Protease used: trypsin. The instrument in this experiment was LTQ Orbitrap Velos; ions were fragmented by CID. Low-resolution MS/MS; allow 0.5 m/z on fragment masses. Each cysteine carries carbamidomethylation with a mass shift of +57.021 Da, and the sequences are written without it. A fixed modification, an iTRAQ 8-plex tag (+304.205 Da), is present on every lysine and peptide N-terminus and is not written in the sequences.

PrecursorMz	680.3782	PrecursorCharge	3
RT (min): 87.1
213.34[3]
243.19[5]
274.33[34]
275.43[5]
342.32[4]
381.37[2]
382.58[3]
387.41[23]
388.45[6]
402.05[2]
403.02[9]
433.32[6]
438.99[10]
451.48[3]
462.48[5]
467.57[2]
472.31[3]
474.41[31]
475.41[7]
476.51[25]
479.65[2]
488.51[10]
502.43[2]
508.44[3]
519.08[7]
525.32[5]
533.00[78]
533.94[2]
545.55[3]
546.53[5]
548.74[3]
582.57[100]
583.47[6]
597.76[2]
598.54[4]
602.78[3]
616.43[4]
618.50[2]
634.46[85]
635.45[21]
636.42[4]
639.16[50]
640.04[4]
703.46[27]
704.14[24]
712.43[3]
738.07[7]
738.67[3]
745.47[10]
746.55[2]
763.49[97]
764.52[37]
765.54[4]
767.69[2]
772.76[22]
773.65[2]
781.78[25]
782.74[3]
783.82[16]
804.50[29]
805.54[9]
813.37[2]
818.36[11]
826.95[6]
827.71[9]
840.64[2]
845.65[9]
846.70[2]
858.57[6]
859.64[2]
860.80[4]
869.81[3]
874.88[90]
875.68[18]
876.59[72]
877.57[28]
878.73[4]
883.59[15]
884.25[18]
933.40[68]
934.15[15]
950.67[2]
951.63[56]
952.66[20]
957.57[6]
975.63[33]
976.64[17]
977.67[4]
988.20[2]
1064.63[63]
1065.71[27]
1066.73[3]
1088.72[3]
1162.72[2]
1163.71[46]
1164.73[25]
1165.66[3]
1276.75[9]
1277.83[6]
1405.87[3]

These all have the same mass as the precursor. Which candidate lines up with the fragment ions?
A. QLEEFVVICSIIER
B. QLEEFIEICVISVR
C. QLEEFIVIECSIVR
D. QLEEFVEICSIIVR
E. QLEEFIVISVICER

Answer: C
The b and y ions that match come to 6 for A, 12 for B, 20 for C, 9 for D and 15 for E.

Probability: 99%
Peak identities: 274.33 = y2, 387.41 = y3, 388.45 = y3 isotope, 403.02 = b4++, 433.32 = b1, 438.99 = y7++, 474.41 = y4, 475.41 = y4 isotope, 476.51 = b5++, 488.51 = y8++, 533.00 = b6++, 546.53 = b2, 582.57 = b7++, 616.43 = y5-H2O, 618.50 = y10++, 634.46 = y5, 635.45 = y5 isotope, 639.16 = b8++, 703.46 = b9++, 745.47 = y6-H2O, 763.49 = y6, 764.52 = y6 isotope, 783.82 = b10++, 804.50 = b4, 805.54 = b4 isotope, 858.57 = y7-H2O, 859.64 = y7-H2O isotope, 874.88 = b12-H2O++, 876.59 = y7, 877.57 = y7 isotope, 883.59 = b12++, 933.40 = b13++, 951.63 = b5, 952.66 = b5 isotope, 975.63 = y8, 976.64 = y8 isotope, 1064.63 = b6, 1065.71 = b6 isotope, 1088.72 = y9, 1163.71 = b7, 1164.73 = b7 isotope, 1276.75 = b8, 1277.83 = b8 isotope, 1405.87 = b9